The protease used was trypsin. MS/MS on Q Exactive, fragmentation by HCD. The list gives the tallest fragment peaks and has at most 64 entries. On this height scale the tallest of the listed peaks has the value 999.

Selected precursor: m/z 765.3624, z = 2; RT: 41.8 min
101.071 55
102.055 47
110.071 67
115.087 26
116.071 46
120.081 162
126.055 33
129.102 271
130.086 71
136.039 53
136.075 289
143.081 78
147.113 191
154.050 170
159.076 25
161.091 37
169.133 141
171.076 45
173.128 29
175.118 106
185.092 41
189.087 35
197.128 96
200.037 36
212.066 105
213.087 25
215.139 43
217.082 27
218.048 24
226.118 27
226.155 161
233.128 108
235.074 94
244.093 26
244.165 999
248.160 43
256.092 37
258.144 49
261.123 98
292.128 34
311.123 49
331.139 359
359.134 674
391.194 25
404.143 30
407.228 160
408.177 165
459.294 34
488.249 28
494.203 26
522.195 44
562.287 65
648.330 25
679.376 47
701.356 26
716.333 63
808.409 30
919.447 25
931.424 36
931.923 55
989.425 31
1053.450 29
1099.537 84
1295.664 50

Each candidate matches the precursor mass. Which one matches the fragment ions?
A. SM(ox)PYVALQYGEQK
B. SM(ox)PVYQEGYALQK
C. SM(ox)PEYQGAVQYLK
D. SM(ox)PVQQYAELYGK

Best fit: B
Counting the matched b and y ions gives 4 for A, 8 for B, 4 for C and 5 for D.

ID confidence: 90%
Ion assignments:
147.113 y1 +K
459.294 y4 +ALQ
679.376 y6 +GY
808.409 y7 +E
1099.537 y9 +YQ
1295.664 y11 +PV
648.330 y11^2
235.074 b2 +SM(ox)
129.102 y1-18
130.086 y1-17
258.144 y2-17
919.447 y8-17
171.076 b2-64
101.071 imm Q
102.055 imm E
136.075 imm Y